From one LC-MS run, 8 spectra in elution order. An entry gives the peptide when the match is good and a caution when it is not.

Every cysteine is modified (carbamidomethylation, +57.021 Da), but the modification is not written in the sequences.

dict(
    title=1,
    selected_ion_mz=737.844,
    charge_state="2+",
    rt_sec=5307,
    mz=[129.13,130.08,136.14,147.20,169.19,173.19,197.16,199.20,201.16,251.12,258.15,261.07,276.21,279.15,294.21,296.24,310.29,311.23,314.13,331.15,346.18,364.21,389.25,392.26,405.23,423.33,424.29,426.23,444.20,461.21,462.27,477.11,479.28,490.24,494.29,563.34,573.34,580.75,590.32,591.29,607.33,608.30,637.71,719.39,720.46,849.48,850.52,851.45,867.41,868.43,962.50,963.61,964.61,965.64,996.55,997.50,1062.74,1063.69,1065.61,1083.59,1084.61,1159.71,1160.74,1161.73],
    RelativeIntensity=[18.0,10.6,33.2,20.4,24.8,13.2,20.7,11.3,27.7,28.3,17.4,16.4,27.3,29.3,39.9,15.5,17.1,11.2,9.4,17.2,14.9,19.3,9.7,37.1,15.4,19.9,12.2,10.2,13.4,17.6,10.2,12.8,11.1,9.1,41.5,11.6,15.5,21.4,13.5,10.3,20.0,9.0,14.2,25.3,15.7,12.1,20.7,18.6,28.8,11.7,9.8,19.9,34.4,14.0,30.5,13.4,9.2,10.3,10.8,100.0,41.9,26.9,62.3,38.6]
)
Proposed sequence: (fo)-SYLSEEMIAEFK
P(correct): 90%
Modifications: formylation on the N-terminus
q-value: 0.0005
From protein: Troponin C, skeletal muscle (TNNC2, P02585)
Residues: 10-21
Observed mass: 1473.673 Da
Residues the ladder does not order: S1-Y2, E6-M7
Annotation:
- 129.13: y1-H2O
- 136.14: imm Y
- 147.20: y1
- 251.12: a2
- 261.07: b2-H2O
- 276.21: y2-H2O
- 279.15: b2
- 294.21: y2
- 364.21: a3
- 392.26: b3
- 405.23: y3-H2O
- 423.33: y3
- 461.21: b4-H2O
- 479.28: b4
- 494.29: y4
- 590.32: b5-H2O
- 607.33: y5
- 608.30: b5
- 719.39: b6-H2O
- 849.48: y7-H2O
- 867.41: y7
- 996.55: y8
- 997.50: y8 isotope
- 1083.59: y9
- 1084.61: y9 isotope

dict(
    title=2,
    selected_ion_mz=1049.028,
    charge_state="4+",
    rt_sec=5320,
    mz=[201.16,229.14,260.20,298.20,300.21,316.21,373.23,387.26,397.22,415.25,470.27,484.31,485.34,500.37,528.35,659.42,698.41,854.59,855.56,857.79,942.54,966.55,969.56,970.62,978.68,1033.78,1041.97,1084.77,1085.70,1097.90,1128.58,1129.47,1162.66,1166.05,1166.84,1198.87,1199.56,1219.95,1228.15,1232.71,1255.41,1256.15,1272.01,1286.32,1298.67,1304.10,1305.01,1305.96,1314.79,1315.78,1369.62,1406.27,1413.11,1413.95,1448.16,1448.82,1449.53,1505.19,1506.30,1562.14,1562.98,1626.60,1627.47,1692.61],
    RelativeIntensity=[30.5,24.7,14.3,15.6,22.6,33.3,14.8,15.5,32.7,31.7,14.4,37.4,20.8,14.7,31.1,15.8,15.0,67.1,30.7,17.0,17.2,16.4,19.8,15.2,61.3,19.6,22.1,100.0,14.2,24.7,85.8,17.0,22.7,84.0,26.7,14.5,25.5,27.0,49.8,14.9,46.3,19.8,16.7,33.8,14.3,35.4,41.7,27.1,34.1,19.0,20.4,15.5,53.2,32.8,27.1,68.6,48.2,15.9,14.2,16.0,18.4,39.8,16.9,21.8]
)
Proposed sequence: LGIPMSVLMGANIASEVADEKFCETTIGCKDPAQGQ(deam)LLK
P(correct): 50%
Not ruled out: LGIPMSVLMGANIASEVADEKFCETTIGCKDPAQ(deam)GQLLK (prob. 25%); other (prob. 25%)
Positional isomers that this scan does not fully resolve.
Observed mass: 4192.083 Da
Annotation (top candidate):
- 260.20: y2
- 300.21: b6^2+
- 373.23: y3
- 484.31: y4-H2O
- 500.37: b10^2+
- 698.41: b7
- 942.54: b9
- 1041.97: y28^3+
- 1084.77: y30^3+
- 1097.90: y19^2+
- 1128.58: y31^3+ or b22-H2O^2+
- 1162.66: y20^2+
- 1166.05: y32^3+
- 1219.95: y21^2+
- 1228.15: y34^3+
- 1255.41: y22^2+
- 1272.01: y35^3+
- 1298.67: y12-NH3
- 1304.10: y36^3+
- 1305.01: y23^2+
- 1369.62: y24^2+
- 1413.11: y25^2+
- 1448.82: y26^2+
- 1505.19: y27^2+
- 1562.14: y28^2+
- 1626.60: y30^2+

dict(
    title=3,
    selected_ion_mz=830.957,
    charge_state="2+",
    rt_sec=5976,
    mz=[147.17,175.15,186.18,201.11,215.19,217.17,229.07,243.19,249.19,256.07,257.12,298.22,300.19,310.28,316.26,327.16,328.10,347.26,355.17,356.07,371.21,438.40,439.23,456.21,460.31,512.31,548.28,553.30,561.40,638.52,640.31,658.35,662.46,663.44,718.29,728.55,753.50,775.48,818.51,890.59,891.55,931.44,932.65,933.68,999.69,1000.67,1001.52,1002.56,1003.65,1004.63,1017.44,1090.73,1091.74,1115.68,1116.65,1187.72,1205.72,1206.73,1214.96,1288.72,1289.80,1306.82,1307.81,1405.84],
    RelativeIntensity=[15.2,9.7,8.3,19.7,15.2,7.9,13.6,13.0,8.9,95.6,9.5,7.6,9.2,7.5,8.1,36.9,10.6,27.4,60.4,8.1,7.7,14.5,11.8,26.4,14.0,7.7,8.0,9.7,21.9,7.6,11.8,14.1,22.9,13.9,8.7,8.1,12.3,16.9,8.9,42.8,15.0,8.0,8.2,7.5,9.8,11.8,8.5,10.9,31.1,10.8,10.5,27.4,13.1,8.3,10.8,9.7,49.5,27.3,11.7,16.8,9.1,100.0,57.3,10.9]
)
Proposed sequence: (fo)-INVTDSLDLTTLSIK
P(correct): 90%
Modifications: formylation on the N-terminus
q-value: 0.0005
From protein: Titin (TTN, Q8WZ42)
Residues: 24203-24217
Observed mass: 1659.899 Da
Residues the ladder does not order: I1-N2, S13-I14
Annotation:
- 147.17: y1
- 243.19: y2-NH3
- 256.07: b2
- 327.16: a3
- 347.26: y3
- 355.17: b3
- 356.07: b3 isotope
- 456.21: b4
- 460.31: y4
- 553.30: b5-H2O
- 561.40: y5
- 640.31: b6-H2O
- 658.35: b6
- 662.46: y6
- 753.50: b7-H2O
- 775.48: y7
- 890.59: y8
- 891.55: y8 isotope
- 999.69: b9
- 1003.65: y9
- 1004.63: y9 isotope
- 1090.73: y10
- 1091.74: y10 isotope
- 1187.72: y11-H2O
- 1205.72: y11
- 1206.73: y11 isotope
- 1288.72: y12-H2O
- 1289.80: y12-H2O isotope
- 1306.82: y12
- 1307.81: y12 isotope
- 1405.84: y13

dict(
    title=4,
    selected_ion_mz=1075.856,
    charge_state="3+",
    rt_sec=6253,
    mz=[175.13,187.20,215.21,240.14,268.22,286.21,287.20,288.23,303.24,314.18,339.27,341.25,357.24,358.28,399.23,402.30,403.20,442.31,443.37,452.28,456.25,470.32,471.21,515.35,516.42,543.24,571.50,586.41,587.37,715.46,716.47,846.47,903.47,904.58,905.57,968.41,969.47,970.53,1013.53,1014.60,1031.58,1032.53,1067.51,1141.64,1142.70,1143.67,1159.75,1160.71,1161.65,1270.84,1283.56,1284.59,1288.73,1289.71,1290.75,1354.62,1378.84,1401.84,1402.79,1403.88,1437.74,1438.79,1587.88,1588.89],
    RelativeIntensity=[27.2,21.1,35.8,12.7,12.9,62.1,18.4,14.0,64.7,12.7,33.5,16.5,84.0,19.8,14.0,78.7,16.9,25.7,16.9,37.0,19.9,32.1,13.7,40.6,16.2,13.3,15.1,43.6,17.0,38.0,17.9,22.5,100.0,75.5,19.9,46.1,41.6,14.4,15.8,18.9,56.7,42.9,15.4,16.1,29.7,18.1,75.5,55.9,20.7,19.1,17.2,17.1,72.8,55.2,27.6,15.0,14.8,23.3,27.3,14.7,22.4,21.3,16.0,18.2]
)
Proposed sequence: TLAALPDQDSFYDVTDALEQQGMEALVQR selected as M+1
P(correct): 85%
Not ruled out: other (prob. 15%)
Modifications: none
From protein: FH1/FH2 domain-containing protein 1 (FHOD1, Q9Y613)
Residues: 284-312
Observed mass: 3224.546 Da (M+1 peak)
Residues the ladder does not order: T1-L2, P6-D13, V14-T15, D16-A17, E19-Q20
Annotation:
- 175.13: y1
- 187.20: a2
- 215.21: b2
- 268.22: b3-H2O
- 286.21: b3
- 303.24: y2
- 339.27: b4-H2O
- 357.24: b4
- 358.28: b4 isotope
- 402.30: y3
- 403.20: y3 isotope
- 442.31: a5
- 452.28: y8^2+ or b5-H2O
- 470.32: b5
- 471.21: b5 isotope
- 515.35: y4
- 516.42: y4 isotope
- 586.41: y5
- 587.37: y5 isotope
- 715.46: y6
- 716.47: y6 isotope
- 846.47: y7
- 903.47: y8
- 1013.53: y9-H2O
- 1014.60: y9-NH3
- 1031.58: y9
- 1032.53: y9 isotope
- 1141.64: b11-H2O or y10-H2O
- 1159.75: y10 or b11
- 1288.73: y11
- 1289.71: y11 isotope
- 1401.84: y12
- 1437.74: b13
- 1438.79: b13 isotope
- 1587.88: y14
- 1588.89: y14 isotope

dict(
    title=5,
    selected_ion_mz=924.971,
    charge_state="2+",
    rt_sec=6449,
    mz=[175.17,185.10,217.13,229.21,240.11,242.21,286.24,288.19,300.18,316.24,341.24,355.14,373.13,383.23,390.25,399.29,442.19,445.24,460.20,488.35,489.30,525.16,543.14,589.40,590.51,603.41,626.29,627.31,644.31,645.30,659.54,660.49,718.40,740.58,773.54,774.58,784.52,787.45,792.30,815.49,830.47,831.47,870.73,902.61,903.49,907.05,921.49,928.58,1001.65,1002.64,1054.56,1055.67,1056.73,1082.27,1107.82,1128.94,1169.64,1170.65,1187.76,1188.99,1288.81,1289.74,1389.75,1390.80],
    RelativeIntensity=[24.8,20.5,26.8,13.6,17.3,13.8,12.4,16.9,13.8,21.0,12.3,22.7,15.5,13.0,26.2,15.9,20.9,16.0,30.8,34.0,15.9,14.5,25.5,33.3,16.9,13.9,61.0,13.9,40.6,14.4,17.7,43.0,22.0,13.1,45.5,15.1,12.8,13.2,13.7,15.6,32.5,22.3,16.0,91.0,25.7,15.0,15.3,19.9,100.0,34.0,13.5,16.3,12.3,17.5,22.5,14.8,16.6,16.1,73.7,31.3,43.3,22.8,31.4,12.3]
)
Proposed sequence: (fo)-QTDSTTWVELATTVIR
P(correct): 90%
Modifications: formylation on the N-terminus
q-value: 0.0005
From protein: Titin (TTN, Q8WZ42)
Residues: 22127-22142
Observed mass: 1847.927 Da
Residues the ladder does not order: Q1-D3, T13-V14
Annotation:
- 175.17: y1
- 240.11: b2-H2O
- 288.19: y2
- 355.14: b3-H2O
- 373.13: b3
- 442.19: b4-H2O
- 460.20: b4
- 488.35: y4
- 589.40: y5
- 590.51: y5 isotope
- 644.31: b6-H2O
- 660.49: y6
- 773.54: y7
- 774.58: y7 isotope
- 830.47: b7-H2O
- 831.47: b7-H2O isotope
- 902.61: y8
- 903.49: y8 isotope
- 1001.65: y9
- 1002.64: y9 isotope
- 1187.76: y10
- 1288.81: y11
- 1289.74: y11 isotope
- 1389.75: y12
- 1390.80: y12 isotope

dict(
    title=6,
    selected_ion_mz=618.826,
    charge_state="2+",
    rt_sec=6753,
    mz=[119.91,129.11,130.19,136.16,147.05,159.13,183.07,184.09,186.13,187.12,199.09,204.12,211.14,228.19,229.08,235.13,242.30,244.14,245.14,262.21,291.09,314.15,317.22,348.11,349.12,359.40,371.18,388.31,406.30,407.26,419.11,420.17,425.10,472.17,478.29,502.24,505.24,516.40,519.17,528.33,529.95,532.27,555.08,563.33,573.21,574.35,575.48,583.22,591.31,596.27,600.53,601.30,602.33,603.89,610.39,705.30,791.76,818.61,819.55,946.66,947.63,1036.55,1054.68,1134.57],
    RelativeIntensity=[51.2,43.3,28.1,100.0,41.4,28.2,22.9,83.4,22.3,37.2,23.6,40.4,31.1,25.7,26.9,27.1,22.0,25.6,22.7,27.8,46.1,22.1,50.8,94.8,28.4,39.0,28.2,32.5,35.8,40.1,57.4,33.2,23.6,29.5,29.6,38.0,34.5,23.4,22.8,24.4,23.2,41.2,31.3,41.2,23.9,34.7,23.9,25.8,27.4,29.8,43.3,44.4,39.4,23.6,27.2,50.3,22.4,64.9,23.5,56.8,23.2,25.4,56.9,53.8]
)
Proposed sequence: (fo)-VYGALMWALGK
P(correct): 90%
Modifications: formylation on the N-terminus
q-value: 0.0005
From protein: EH domain-containing protein 2 (EHD2, Q9NZN4)
Residues: 232-242
Observed mass: 1235.637 Da
Residues the ladder does not order: V1-Y2
Annotation:
- 129.11: y1-H2O
- 136.16: imm Y
- 147.05: y1
- 159.13: imm W
- 186.13: y2-H2O
- 204.12: y2
- 291.09: b2
- 317.22: y3
- 348.11: b3
- 371.18: y4-NH3
- 388.31: y4
- 419.11: b4
- 532.27: b5
- 574.35: y5
- 705.30: y6
- 818.61: y7
- 819.55: y7 isotope
- 946.66: y9
- 947.63: y9 isotope

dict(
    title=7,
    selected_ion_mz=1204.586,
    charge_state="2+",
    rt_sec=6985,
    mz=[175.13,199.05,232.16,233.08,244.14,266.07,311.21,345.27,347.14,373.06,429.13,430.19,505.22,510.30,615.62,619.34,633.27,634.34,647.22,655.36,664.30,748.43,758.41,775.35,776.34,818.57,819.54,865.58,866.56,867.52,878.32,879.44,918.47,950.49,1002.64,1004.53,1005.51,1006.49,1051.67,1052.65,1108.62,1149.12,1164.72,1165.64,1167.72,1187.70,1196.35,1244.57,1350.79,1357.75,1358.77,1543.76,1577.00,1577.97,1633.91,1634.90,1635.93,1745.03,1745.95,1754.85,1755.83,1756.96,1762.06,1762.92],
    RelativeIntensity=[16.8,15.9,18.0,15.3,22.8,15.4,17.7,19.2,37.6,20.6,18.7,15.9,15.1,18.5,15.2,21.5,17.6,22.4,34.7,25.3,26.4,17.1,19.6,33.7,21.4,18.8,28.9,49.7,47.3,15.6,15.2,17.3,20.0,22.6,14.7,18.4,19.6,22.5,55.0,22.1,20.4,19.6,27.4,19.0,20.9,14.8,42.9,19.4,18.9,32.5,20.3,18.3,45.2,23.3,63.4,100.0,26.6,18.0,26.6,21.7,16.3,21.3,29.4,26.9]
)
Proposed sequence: (fo)-GFNYHQGPEWLWPIGYFLR
P(correct): 85%
Not ruled out: other (prob. 15%)
Modifications: formylation on the N-terminus
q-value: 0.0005
From protein: Glycogen debranching enzyme (AGL, P35573)
Residues: 1442-1460
Observed mass: 2407.157 Da
Residues the ladder does not order: G1-N3, P8-E9, P13-I14, G15-L18
Annotation:
- 175.13: y1
- 347.14: b3
- 510.30: b4
- 619.34: a5
- 647.22: b5
- 655.36: y5
- 758.41: b6-NH3
- 775.35: b6
- 776.34: b6 isotope
- 865.58: y7
- 1051.67: y8
- 1052.65: y8 isotope
- 1164.72: y9
- 1165.64: y9 isotope
- 1244.57: b10
- 1350.79: y10
- 1357.75: b11
- 1358.77: b11 isotope
- 1543.76: b12
- 1577.00: y12
- 1577.97: y12 isotope
- 1633.91: y13
- 1745.03: y14-NH3
- 1762.06: y14
- 1762.92: y14 isotope

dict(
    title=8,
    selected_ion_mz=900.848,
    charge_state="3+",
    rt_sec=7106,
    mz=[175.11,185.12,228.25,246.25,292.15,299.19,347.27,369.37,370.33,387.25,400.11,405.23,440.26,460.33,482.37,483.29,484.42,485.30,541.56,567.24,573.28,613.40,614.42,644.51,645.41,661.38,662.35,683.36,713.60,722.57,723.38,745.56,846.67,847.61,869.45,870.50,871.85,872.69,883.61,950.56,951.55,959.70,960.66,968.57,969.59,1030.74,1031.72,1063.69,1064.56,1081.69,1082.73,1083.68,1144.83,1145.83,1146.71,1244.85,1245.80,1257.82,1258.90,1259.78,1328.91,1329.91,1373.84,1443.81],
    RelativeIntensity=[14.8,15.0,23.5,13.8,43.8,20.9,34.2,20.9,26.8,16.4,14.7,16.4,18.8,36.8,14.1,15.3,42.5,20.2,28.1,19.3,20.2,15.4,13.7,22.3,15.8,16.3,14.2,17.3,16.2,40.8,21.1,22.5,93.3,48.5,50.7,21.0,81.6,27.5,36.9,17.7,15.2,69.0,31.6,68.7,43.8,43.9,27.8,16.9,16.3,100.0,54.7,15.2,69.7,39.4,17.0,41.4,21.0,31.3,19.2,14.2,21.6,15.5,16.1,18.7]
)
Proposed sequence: (fo)-VKLDQAGEVLYQALNAITTAILTVK
P(correct): 40%
Not ruled out: other (prob. 60%)
Observed mass: 2699.522 Da
Annotation:
- 185.12: b3^2+
- 228.25: a2 or y2-H2O
- 246.25: y2
- 347.27: y3
- 369.37: b3
- 460.33: y4
- 484.42: b4
- 541.56: b10^2+
- 644.51: y6
- 683.36: b6
- 713.60: b13-H2O^2+
- 722.57: b13^2+
- 745.56: y7
- 846.67: y8
- 847.61: y8 isotope
- 869.45: b8
- 870.50: b8 isotope
- 871.85: b16^2+
- 950.56: b9-H2O
- 959.70: y9
- 960.66: y9 isotope
- 968.57: b9
- 969.59: b9 isotope
- 1030.74: y10
- 1031.72: y10 isotope
- 1063.69: b10-H2O
- 1081.69: b10
- 1082.73: b10 isotope
- 1144.83: y11
- 1145.83: y11 isotope
- 1244.85: b11
- 1245.80: b11 isotope
- 1257.82: y12
- 1258.90: y12 isotope
- 1328.91: y13
- 1329.91: y13 isotope
- 1443.81: b13

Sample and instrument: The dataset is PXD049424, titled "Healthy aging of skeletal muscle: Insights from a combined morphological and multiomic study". The analysed material came from Homo sapiens. Label-free proteomic profiling of healthy human skeletal muscle biopsies from two groups, to describe molecular differences in muscle under physiological conditions. The proteomes of the two groups were compared as part of a combined morphological, transcriptomic and proteomic study. Recorded for this sample: material: skeletal muscle biopsy; clinical group: healthy (no neuromuscular disorder); extract: whole tissue protein lysate, tryptic digest. Cleaved with trypsin. Spectra were acquired by HCD fragmentation; the instrument was Orbitrap Fusion Lumos. Low-resolution MS/MS; allow 0.5 m/z on fragment masses.